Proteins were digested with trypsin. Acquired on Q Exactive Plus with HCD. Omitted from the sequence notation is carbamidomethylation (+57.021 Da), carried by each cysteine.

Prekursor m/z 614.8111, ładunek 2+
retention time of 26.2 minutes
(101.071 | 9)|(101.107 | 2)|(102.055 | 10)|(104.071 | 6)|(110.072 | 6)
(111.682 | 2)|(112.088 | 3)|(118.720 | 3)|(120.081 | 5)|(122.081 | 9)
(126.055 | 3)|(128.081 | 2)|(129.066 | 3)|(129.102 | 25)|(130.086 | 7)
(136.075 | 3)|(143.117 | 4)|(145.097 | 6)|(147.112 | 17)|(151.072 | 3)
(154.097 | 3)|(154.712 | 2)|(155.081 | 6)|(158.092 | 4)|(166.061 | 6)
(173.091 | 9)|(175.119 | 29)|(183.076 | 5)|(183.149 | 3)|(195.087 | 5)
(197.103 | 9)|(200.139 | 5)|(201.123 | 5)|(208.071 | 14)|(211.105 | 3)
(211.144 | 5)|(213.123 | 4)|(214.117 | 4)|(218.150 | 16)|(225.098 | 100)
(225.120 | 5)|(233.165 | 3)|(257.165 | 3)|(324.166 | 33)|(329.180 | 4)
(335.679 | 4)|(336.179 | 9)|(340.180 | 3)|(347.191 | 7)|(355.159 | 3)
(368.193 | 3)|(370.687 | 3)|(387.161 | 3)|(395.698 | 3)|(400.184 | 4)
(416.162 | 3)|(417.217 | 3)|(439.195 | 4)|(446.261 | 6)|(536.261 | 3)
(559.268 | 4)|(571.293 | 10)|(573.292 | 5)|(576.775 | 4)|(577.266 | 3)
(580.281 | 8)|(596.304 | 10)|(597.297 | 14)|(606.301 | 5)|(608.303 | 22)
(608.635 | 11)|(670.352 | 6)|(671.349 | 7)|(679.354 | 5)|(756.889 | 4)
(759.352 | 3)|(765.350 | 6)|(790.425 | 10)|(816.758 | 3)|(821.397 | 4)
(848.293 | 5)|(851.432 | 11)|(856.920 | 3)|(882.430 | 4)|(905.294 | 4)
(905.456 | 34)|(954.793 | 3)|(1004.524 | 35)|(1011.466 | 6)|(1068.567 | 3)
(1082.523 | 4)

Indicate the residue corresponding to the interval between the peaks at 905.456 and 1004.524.
Taking the difference yields 99.068, in agreement with valine (V), residue mass 99.068.

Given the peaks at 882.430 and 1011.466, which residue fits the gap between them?
The interval measures 129.036 and matches glutamate (E), residue mass 129.043.

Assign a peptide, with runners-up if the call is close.
SHVN[Deamidated]GTSVVEAK (99%)

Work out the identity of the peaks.
ion	m/z
imm K	101.107
imm E	102.055
imm H	110.072
y1-H2O	129.102
y1-NH3	130.086
y1	147.112
a2	197.103
y2-H2O	200.139
y2-NH3	201.123
y2	218.150
b2	225.098
b3	324.166
y3-H2O	329.180
y3	347.191
b4	439.195
y4	446.261
y11²⁺	571.293
precursor-NH3²⁺	606.301
b8-H2O	765.350
y8	790.425
b9	882.430
y9	905.456
y10	1004.524
b10	1011.466

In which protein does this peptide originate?
Eukaryotic translation initiation factor 4 gamma 2 (AXG93_2145s1300, A0A176VZX5), residues 1193 to 1204; number of other genes with the same peptide: 1.

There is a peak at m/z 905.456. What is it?
Ion y9 is the peak at m/z 905.456: the last 9 residues (NGTSVVEAK), charge 1+.

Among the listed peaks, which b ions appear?
b2, b3, b4, b9 and b10.